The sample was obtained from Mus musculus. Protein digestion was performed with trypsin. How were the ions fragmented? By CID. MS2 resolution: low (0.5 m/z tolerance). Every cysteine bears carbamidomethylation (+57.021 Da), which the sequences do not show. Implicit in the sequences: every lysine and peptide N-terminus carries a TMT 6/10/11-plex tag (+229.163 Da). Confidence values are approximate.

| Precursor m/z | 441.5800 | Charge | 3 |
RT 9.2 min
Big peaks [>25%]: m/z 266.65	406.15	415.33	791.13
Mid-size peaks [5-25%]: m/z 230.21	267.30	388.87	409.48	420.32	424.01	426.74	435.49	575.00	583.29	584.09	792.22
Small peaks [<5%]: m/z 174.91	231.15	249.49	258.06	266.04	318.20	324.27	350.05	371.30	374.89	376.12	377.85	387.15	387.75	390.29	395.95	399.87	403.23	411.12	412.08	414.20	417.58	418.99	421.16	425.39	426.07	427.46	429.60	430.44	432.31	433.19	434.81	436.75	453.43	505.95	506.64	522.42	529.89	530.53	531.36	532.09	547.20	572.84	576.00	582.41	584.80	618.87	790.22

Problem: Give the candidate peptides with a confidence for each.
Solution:
1) ACASGDKR (confidence 85%)

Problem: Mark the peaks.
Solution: {"575.00": "b7(2+)", "266.65": "y2(2+) or b3(2+)", "791.13": "b6 or y5", "435.49": "parent-H2O(3+)"}